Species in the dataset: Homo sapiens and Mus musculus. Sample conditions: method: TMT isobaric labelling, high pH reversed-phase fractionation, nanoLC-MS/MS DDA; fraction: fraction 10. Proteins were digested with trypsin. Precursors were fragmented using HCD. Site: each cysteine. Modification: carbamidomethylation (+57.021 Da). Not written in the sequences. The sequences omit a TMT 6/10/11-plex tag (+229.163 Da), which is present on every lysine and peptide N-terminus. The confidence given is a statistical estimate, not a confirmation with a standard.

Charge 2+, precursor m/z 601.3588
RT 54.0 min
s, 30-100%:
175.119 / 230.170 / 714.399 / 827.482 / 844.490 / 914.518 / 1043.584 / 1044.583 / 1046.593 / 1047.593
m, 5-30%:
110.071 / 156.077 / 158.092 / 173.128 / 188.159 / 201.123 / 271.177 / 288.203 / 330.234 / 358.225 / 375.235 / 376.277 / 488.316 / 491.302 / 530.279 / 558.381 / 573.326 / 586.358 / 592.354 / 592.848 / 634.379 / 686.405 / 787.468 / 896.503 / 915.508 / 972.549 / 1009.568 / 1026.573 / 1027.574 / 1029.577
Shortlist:
- QGGELLSLR [very high]
Chemical formula: C49[13C]4H93N14[15N]O16
Precursor mass error: +0.1 ppm
Residues whose order the peaks leave open: G3-L5
Fragment matches: y1-NH3 158.092, internal-LS-CO 173.128, y1 175.119, internal-LS 201.123, cleaved tag 230.170, y2-NH3 271.177, y2 288.203, a1 330.234, b1 358.225, y3 375.235, y4 488.316, precursor-H2O++ 592.354, precursor-NH3++ 592.848, a5 686.405, b5 714.399, y7 787.468, b6 827.482, y8 844.490, b7-H2O 896.503, b7 914.518